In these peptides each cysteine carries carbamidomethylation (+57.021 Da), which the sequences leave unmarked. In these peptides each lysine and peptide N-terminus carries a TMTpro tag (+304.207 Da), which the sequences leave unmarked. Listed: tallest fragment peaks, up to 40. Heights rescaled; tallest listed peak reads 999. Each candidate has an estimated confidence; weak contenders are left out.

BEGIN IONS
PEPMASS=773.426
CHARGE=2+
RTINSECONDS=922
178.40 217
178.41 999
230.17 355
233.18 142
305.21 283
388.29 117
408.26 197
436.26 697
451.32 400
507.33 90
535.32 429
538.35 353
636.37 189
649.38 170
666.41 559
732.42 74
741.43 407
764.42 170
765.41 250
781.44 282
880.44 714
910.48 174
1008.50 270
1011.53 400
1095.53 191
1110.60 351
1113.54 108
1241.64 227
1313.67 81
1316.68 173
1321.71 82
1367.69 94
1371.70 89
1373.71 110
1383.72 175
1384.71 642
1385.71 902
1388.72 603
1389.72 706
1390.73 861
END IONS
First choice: MVTEDQSK - 99%
Modified residues: only the fixed ones
Calculated mass: 1544.8365 Da
Bonds covered: 7 of 7
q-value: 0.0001
Protein match: Large ribosomal subunit protein mL39 (MRPL39, Q9NYK5)
Precursor neutral mass: 1544.837 Da
Residues whose order the peaks leave open: none
Ion assignments:
- 305.21: tag ion
- 408.26: a1
- 436.26: b1
- 451.32: y1
- 507.33: a2
- 535.32: b2
- 538.35: y2
- 636.37: b3
- 649.38: y3-NH3
- 666.41: y3
- 764.42: prec-H2O²⁺
- 765.41: b4
- 781.44: y4
- 880.44: b5
- 910.48: y5
- 1008.50: b6
- 1011.53: y6
- 1095.53: b7
- 1110.60: y7

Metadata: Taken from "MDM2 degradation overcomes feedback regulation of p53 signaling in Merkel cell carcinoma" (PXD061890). The biological source of the sample is Homo sapiens. Digestion protease: trypsin. Mass spectrometer: Orbitrap Fusion Lumos. Fragmentation method: HCD.